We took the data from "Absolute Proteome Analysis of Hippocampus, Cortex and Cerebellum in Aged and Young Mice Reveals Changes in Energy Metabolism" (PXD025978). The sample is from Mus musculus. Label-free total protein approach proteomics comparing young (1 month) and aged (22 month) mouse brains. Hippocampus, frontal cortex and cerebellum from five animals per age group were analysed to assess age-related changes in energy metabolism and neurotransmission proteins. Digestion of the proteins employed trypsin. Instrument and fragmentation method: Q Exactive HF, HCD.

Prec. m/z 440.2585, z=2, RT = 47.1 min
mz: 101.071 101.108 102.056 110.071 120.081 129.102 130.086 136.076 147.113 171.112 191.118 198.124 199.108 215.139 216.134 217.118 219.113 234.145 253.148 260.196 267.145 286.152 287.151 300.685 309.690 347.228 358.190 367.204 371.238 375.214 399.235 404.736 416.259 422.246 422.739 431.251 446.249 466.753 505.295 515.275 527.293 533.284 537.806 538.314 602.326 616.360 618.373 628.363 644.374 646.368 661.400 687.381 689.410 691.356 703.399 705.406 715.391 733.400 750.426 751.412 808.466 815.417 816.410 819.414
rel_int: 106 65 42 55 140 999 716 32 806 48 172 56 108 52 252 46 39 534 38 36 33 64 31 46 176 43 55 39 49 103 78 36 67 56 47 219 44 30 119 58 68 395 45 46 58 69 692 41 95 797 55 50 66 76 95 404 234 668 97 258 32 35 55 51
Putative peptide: AFRASISK (0.70); else AFRAISSK (0.05)
Two adjacent residues could be the other way round.
Neutral mass: 878.502 Da
Annotated peaks (first sequence):
129.102 → y1-18
147.113 → y1
646.368 → b6
130.086 → y1-17
618.373 → a6
733.400 → b7
234.145 → y2
705.406 → a7
533.284 → b5
216.134 → y2-18
715.391 → b7-18
431.251 → p-18^2
191.118 → a2
120.081 → Imm-F
505.295 → y5
375.214 → b3
644.374 → y6-17
101.108 → Imm-K
515.275 → b5-18
358.190 → b3-17
661.400 → y6
217.118 → y2-17
446.249 → b4
347.228 → y3
628.363 → b6-18
219.113 → b2
367.204 → b7^2
404.736 → y7^2
267.145 → b5^2
808.466 → y7